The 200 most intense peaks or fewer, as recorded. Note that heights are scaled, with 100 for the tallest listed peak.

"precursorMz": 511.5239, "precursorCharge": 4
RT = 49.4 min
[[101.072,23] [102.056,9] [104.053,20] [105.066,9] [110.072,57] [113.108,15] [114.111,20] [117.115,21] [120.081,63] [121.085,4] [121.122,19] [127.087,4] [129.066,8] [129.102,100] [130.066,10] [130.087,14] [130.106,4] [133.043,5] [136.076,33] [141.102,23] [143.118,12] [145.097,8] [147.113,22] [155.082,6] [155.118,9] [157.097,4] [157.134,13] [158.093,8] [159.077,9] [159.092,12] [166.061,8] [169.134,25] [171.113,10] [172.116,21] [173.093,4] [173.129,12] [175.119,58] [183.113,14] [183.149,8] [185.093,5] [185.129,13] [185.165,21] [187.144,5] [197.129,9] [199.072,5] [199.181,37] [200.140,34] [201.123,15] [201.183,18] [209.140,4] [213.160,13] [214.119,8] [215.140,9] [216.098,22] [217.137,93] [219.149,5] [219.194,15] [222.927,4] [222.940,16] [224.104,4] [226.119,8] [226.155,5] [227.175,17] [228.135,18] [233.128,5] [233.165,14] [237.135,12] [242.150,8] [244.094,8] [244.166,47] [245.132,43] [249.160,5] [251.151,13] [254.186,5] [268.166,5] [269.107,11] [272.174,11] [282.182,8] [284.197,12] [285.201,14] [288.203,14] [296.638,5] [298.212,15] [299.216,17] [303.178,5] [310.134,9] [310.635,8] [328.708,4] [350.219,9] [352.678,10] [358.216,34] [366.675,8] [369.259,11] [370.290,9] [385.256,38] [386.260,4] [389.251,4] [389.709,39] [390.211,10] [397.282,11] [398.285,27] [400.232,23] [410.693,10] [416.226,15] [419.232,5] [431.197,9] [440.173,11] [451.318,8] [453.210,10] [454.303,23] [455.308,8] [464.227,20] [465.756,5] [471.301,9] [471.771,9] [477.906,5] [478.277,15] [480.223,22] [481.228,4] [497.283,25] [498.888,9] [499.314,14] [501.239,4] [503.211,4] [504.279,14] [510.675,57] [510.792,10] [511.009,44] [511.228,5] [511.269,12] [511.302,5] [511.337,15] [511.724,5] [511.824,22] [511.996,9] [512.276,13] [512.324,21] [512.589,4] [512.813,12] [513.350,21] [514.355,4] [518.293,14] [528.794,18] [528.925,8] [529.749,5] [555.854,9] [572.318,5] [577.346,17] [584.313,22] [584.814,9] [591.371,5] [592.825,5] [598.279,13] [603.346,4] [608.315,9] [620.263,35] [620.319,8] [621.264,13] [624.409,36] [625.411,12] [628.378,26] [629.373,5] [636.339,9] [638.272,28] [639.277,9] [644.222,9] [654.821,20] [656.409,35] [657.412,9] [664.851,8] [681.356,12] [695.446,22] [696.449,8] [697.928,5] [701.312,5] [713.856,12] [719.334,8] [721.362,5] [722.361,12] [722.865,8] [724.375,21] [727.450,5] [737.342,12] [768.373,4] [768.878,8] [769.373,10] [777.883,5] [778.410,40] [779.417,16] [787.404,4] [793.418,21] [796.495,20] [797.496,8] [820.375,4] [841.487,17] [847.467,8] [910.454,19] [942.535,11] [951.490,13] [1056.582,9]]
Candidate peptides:
1. MILIQDGSQNTNVDKPLR picked at isotope +1 [90%]
Modifications: none
Molecular formula: C86H148N26O29S
Bonds covered: 16 of 17
From protein: Far upstream element-binding protein 2 (KHSRP, Q92945)
Measured neutral mass: 2042.066 Da (M+1 peak)
Order not fixed by the main ion series: M1-I2
Peaks accounted for:
| m/z | ion |
|---|---|
| 175.119 | y1 |
| 288.203 | y2 |
| 385.256 | y3 |
| 513.350 | y4 |
| 628.378 | y5 |
| 727.450 | y6 |
| 841.487 | y7 |
| 942.535 | y8 |
| 471.771 | y8^2 |
| 1056.582 | y9 |
| 528.794 | y9^2 |
| 592.825 | y10^2 |
| 636.339 | y11^2 |
| 664.851 | y12^2 |
| 722.361 | y13^2 |
| 245.132 | b2 |
| 358.216 | b3 |
| 471.301 | b4 |
| 158.093 | y1-17 |
| 584.313 | y10-17^2 |
| 713.856 | y13-17^2 |
| 777.883 | y14-17^2 |
| 217.137 | a2 |
| 101.072 | Imm-Q |
| 104.053 | Imm-M |
| 386.260 | y3 M+1 |
| 514.355 | y4 M+1 |
| 584.814 | y10-17^2 M+1 |
| 722.865 | y13^2 M+1 |

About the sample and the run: Species of origin: Homo sapiens. Recorded for this sample: material: kidney tissue; method: LC-MS/MS, Q Exactive HF. The digest was prepared with trypsin. Frag. method: HCD.